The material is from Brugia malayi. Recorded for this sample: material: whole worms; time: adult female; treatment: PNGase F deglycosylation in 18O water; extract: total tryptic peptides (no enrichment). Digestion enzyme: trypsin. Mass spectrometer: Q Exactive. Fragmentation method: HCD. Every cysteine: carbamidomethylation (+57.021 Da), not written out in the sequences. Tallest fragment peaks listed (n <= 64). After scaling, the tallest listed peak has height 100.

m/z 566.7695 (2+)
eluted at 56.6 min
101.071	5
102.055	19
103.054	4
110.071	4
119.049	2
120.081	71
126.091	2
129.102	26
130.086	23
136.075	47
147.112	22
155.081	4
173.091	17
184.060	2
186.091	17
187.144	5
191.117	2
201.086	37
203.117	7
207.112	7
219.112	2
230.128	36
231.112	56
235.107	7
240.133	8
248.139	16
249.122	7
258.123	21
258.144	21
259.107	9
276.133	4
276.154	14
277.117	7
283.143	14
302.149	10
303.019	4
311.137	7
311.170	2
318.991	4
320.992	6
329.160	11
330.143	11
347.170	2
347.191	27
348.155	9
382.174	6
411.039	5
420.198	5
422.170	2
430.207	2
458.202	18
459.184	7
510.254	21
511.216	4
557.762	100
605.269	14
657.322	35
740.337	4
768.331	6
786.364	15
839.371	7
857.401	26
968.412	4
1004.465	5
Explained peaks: 557.76 precursor-H2O^2+ | 120.08 immonium F | 136.08 immonium Y | 201.09 int AE | 657.32 y5 | 347.19 y3 | 857.40 y7 | 129.10 y1-H2O | 130.09 y1-NH3 | 147.11 y1 | 258.12 b2-H2O | 258.14 y2-H2O | 510.25 y4 | 102.06 immonium E | 458.20 b4-H2O | 173.09 int AE-CO | 248.14 a2 | 786.36 y6 | 276.15 y2 | 605.27 b5-H2O | 283.14 int FY-CO | 330.14 b3-NH3 | 348.16 int FAE | 259.11 b2-NH3 | 235.11 int YA | 277.12 int EF | 459.18 b4-NH3 | 311.14 int FY | 207.11 int YA-CO | 839.37 b7-H2O | 249.12 int EF-CO | 768.33 b6-H2O | 382.17 int FYA | 101.07 a1 | 1004.47 y8 | 420.20 y7-H2O^2+ | 276.13 b2 | 968.41 b8-H2O | 511.22 int AEFY | 219.11 int FA | 191.12 int FA-CO | 347.17 b3
Candidates, best first:
#1 QFAEFYAEK [0.99]
Mods: none
Error: +0.7 ppm
Observed mass: 1131.524 Da
Order taken from the database: none